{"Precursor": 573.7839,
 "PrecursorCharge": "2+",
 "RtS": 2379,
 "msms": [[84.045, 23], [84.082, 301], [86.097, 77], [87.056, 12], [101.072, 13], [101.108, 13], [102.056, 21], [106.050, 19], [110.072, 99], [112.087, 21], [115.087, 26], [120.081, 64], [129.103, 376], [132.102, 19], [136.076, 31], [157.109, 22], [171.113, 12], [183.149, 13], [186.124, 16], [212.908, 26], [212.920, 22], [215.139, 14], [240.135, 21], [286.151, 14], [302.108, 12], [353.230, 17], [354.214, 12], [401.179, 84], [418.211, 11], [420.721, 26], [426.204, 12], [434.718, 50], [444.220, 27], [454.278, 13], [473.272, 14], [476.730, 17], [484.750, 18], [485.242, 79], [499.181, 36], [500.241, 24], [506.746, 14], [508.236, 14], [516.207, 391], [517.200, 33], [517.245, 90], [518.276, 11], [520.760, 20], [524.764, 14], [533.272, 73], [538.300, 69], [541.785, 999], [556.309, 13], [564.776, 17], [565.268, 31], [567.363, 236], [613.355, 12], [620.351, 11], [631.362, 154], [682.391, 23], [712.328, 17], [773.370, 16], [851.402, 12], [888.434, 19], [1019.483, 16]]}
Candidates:
1) REDDPVRM(ox)L | 99%
Calculated mass: 1145.5499 Da
Error: +2.9 ppm
Matched intensity: 57%
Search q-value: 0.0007
Protein match: Inhibitor of Bruton tyrosine kinase (IBTK, Q9P2D0)
Position in protein: 712-720
What each peak is: 132.102 [y1+]; 631.362 [y5+]; 286.151 [b2+]; 401.179 [b3+]; 516.207 [b4+]; 712.328 [b6+]; 434.718 [b7++]; 508.236 [b8++]; 215.139 [y2-CH4SO+]; 418.211 [y3-NH3+]; 567.363 [y5-CH4SO+]; 682.391 [y6-CH4SO+]; 499.181 [b4-NH3+]; 851.402 [b7-NH3+]; 426.204 [b7-NH3++]; 541.785 [precursor-CH4SO++]; 564.776 [precursor-H2O++]; 565.268 [precursor-NH3++]; 353.230 [PVR internal]; 84.045 [immonium E-H2O]; 86.097 [immonium L/I]; 102.056 [immonium E]; 112.087 [immonium R-NH3]

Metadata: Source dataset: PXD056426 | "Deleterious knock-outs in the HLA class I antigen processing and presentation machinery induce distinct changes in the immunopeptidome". Sample: Homo sapiens. The sample: strain: HAP1; material: cultured cells; extract: HLA class I immunopeptides (W6/32 immunoprecipitation). A protease was not used on the sample before the peptides were measured. Acquired on Q Exactive HF with HCD.